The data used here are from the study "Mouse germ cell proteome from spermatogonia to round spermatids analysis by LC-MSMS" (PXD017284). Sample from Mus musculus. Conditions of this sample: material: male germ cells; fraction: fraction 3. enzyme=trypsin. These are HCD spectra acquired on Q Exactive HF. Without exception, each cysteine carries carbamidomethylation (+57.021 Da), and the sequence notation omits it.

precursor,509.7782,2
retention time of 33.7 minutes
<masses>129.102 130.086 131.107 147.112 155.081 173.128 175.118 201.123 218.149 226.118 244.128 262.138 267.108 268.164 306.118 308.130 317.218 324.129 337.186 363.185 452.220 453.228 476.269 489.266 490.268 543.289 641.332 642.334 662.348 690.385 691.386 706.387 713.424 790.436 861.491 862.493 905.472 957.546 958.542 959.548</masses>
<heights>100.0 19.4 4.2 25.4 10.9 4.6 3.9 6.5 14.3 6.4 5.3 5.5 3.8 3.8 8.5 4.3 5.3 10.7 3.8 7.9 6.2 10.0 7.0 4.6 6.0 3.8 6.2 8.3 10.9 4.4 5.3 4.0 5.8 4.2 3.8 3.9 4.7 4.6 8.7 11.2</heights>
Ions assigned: 147.112 y1, 262.138 y2, 363.185 y3, 476.269 y4, 662.348 y5, 790.436 y6, 905.472 y7, 543.289 b4, 129.102 y1-H2O, 130.086 y1-NH3, 244.128 y2-H2O, 201.123 a2
Candidate: LDKWLTDK
Confidence in the match: 99%
Modified residues: none
Molecular formula: C47H75N11O14
Matched intensity: 53%
Cleavages seen: 7 of 7
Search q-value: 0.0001
Protein's organism: Mus musculus
Neutral mass: 1017.542 Da